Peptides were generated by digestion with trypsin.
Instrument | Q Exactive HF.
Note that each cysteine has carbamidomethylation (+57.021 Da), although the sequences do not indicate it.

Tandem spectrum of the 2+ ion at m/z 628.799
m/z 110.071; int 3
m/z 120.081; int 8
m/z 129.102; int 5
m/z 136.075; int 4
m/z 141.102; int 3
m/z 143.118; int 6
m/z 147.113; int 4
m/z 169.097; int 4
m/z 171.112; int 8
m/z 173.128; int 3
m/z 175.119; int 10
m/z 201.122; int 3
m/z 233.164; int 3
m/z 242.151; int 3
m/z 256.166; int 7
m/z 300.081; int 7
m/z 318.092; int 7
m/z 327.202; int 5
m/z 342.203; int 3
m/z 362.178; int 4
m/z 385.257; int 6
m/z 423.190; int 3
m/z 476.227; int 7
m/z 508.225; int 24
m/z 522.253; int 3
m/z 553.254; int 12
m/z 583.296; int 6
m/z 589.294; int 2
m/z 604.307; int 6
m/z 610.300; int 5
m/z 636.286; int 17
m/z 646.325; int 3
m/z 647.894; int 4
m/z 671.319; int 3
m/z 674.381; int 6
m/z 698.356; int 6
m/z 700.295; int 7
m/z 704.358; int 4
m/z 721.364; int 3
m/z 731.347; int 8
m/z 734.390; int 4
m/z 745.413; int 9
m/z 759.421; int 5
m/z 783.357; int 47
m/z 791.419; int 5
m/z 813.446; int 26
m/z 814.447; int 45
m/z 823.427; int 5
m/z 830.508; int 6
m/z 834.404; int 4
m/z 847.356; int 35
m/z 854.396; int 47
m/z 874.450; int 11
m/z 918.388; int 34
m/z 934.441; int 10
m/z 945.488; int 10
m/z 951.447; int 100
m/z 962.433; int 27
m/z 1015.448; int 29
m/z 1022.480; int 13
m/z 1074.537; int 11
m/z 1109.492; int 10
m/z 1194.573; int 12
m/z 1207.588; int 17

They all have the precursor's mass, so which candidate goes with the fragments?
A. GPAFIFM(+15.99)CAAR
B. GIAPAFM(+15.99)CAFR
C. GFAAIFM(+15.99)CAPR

B, namely GIAPAFM(+15.99)CAFR. Ion matches (b and y): 1 for A, 9 for B and 1 for C.

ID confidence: 99%
Fragment annotation: 175.119 (y1); 553.254 (y4); 700.295 (y5); 847.356 (y6); 918.388 (y7); 1015.448 (y8); 508.225 (y8^2); 171.112 (b2); 242.151 (b3); 636.286 (y5-CH4SO); 783.357 (y6-CH4SO); 854.396 (y7-CH4SO); 951.447 (y8-CH4SO); 476.227 (y8-CH4SO^2); 1022.480 (y9-CH4SO); 143.118 (a2); 120.081 (imm. F)